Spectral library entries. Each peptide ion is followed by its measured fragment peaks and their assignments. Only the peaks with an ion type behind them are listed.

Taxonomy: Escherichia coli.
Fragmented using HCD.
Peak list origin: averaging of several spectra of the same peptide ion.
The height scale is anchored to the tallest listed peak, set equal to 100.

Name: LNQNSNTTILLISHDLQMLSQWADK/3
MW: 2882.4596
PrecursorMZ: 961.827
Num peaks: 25
200.140 28 a_2+
211.108 35 b_2-NH3+
215.139 43 int TI
228.135 81 b_2+
244.130 46 y_2-H2O+
356.193 30 b_3+
519.257 50 y_4+
734.348 74 y_6+
779.872 29 y_13++
847.433 42 y_7+
949.496 44 y_16++
978.473 46 y_8+
1006.035 30 y_17++
1056.560 39 y_18++
1106.528 32 y_9+
1107.087 28 y_19++
1107.573 45 y_19++ 13C
1164.111 30 y_20++
1207.627 56 y_21++
1219.625 63 y_10+
1264.648 53 y_22++
1334.652 56 y_11+
1471.704 41 y_12+
1558.736 100 y_13+
1671.813 49 y_14+
P(correct): 0.99